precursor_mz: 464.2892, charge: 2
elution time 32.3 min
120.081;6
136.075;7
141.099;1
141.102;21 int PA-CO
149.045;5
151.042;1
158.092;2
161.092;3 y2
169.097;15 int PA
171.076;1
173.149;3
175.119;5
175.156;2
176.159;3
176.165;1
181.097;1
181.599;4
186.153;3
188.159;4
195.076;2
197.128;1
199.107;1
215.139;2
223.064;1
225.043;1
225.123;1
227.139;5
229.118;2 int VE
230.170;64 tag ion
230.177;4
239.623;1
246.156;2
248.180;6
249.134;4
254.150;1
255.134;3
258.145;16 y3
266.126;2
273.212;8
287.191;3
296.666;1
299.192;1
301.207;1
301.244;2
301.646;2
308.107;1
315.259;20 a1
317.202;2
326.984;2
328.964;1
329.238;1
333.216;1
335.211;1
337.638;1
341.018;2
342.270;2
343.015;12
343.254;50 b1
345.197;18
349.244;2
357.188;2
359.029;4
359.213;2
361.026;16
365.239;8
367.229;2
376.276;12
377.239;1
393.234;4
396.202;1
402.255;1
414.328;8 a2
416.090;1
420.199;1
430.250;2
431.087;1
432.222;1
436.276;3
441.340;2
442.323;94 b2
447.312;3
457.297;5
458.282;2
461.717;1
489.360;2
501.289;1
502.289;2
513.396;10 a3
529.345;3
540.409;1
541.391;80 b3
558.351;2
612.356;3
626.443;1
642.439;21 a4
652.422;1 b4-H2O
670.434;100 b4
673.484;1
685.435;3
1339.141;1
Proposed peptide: [TMT6plex]-IVVEPAA
Reliability: favoured, 70%

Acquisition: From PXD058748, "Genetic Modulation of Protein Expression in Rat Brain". The origin of the sample is Rattus norvegicus. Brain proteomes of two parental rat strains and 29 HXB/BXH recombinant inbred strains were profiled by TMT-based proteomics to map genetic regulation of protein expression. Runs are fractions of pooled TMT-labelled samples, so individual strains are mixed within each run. The proteins were cleaved with trypsin. Run on Orbitrap Fusion, fragmented with HCD.